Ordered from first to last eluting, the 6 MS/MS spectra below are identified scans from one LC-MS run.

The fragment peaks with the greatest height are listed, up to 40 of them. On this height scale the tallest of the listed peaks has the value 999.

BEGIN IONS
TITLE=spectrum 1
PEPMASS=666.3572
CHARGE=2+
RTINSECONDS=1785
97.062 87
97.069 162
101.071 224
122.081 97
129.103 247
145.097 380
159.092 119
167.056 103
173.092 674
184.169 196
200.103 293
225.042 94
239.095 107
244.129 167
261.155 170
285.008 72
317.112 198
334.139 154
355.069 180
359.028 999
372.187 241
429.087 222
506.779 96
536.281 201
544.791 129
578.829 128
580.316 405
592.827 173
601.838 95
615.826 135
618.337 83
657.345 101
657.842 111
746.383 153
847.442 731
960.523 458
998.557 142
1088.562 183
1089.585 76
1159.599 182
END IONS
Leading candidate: TAAQITQRKWE
ID confidence: 99%
Mass error: +0.4 ppm | Observed mass: 1330.700 Da
Peak labels: {"immonium Q": 101.071, "a2": 145.097, "immonium W": 159.092, "b2": 173.092, "int AQ": 200.103, "b3": 244.129, "y2": 334.139, "b4": 372.187, "y8-NH3²⁺": 536.281, "y8²⁺": 544.791, "y9²⁺": 580.316, "b10²⁺": 592.827, "y10²⁺": 615.826, "y4": 618.337, "p-H2O²⁺": 657.345, "p-NH3²⁺": 657.842, "y5": 746.383, "y6": 847.442, "y7": 960.523, "b9": 998.557, "y9": 1159.599}

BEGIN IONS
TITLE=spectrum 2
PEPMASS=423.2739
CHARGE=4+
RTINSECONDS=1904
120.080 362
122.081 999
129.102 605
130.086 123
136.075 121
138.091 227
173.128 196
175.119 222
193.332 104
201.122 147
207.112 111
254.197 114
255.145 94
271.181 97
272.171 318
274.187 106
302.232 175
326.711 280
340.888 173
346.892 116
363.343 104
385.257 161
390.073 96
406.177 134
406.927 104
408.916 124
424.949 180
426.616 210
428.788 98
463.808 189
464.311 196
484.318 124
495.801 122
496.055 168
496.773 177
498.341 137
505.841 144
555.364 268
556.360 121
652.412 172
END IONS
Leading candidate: TRRRVGLKAPGIIPR
ID confidence: 98%
Mass error: +1.6 ppm | Observed mass: 1689.066 Da
Peak labels: {"y1": 175.119, "y2-NH3": 255.145, "y2": 272.171, "y6²⁺": 326.711, "b9³⁺": 346.892, "y3": 385.257, "b8²⁺": 484.318, "y4": 498.341, "y5": 555.364, "y6": 652.412}

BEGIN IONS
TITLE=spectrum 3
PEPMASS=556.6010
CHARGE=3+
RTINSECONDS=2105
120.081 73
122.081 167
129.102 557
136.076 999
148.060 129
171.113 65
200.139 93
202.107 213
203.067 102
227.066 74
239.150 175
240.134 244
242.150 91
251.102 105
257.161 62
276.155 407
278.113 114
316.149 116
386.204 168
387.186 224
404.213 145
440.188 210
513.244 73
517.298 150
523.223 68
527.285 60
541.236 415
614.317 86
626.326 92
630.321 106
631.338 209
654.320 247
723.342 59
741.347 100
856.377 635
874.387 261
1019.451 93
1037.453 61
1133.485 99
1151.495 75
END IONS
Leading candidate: EDGRTLSDYNIQKE
ID confidence: 90%
Mass error: +0.8 ppm | Observed mass: 1666.781 Da
Peak labels: {"immonium Y": 136.076, "y1": 148.060, "int SD": 203.067, "b2-H2O": 227.066, "int IQ": 242.150, "int QK": 257.161, "y2": 276.155, "int YN": 278.113, "int LSD": 316.149, "y3-H2O": 386.204, "y3-NH3": 387.186, "y3": 404.213, "b4-H2O": 440.188, "y4": 517.298, "b5-H2O": 541.236, "y5-NH3": 614.317, "y5": 631.338, "b6-H2O": 654.320, "b7-H2O": 741.347, "b8-H2O": 856.377, "b8": 874.387, "b9-H2O": 1019.451, "b9": 1037.453, "b10-H2O": 1133.485, "b10": 1151.495}

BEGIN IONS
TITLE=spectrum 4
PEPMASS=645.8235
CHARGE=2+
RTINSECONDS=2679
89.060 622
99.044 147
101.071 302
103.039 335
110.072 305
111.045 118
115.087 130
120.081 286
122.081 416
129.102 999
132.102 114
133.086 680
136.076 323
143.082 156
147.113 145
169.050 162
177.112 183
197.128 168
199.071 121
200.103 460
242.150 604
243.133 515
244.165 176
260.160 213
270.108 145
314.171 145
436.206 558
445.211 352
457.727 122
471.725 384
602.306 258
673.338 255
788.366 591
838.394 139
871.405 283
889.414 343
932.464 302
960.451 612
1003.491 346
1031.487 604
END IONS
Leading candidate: RSWTAADTAAQI
ID confidence: 95%
Mass error: -3.1 ppm | Observed mass: 1289.632 Da
Peak labels: {"immonium Q": 101.071, "y1": 132.102, "y2-H2O": 242.150, "y2-NH3": 243.133, "y2": 260.160, "y3-NH3": 314.171, "b8-H2O²⁺": 436.206, "b8²⁺": 445.211, "b9-H2O²⁺": 471.725, "b5": 602.306, "b6": 673.338, "b7": 788.366, "b8-H2O": 871.405, "b8": 889.414, "b9": 960.451, "a10": 1003.491, "b10": 1031.487}

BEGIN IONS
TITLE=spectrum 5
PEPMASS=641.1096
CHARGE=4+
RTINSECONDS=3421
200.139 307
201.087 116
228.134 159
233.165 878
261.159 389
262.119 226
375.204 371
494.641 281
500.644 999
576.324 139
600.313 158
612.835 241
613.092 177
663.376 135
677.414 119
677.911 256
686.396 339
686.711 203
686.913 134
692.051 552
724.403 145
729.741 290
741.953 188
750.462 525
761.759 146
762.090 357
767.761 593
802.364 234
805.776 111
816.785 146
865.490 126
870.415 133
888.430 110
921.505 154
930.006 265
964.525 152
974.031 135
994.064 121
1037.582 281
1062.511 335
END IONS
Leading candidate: LFNLSKEDDVRQYVVRKPLNK
ID confidence: 95%
Mass error: -1.3 ppm | Observed mass: 2560.409 Da
Peak labels: {"int NL-CO": 200.139, "int NL": 228.134, "a2": 233.165, "b2": 261.159, "int FN": 262.119, "b3": 375.204, "y12³⁺": 500.644, "y20⁴⁺": 612.835, "y17³⁺": 692.051, "y18³⁺": 729.741, "y12-NH3²⁺": 741.953, "y12²⁺": 750.462, "b19³⁺": 767.761, "b20³⁺": 805.776, "y20³⁺": 816.785, "y14²⁺": 865.490, "y15-NH3²⁺": 921.505, "y15²⁺": 930.006, "y16²⁺": 994.064, "y17²⁺": 1037.582, "b9": 1062.511}

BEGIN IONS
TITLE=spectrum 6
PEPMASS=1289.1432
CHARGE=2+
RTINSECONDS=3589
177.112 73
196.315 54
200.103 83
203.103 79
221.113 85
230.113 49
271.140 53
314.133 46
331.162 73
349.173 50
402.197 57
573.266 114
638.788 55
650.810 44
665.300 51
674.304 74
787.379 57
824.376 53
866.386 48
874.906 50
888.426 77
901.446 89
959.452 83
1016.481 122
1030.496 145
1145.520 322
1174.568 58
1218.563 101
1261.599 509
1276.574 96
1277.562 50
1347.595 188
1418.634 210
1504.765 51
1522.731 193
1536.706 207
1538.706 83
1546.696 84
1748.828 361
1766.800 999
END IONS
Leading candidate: EDLRSWTAADMAAQITKRKWEA
ID confidence: 90%
Mass error: -3.4 ppm | Observed mass: 2576.272 Da
Peak labels: {"int AAQ": 271.140, "b11²⁺": 638.788, "b12-H2O²⁺": 665.300, "b12²⁺": 674.304, "b6": 787.379, "b7": 888.426, "b8": 959.452, "b9": 1030.496, "b10": 1145.520, "b11": 1276.574, "b12": 1347.595, "b13": 1418.634, "b14": 1546.696}

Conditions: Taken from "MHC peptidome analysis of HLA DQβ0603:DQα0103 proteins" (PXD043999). Biological source: Homo sapiens. HLA class II DQB1*06:03:DQA1*01:03 proteins were purified from two EBV-transformed B cell lines and their bound peptides were identified by LC-MS/MS. The question is which HLA class I derived peptides are presented, in a line strongly reactive to a patient serum versus a weakly reactive one. Conditions of this sample: material: EBV-transformed B cell line, HLA-DQ peptidome. No enzymatic digestion preceded the measurement of these peptides. Instrument: Q Exactive, HCD.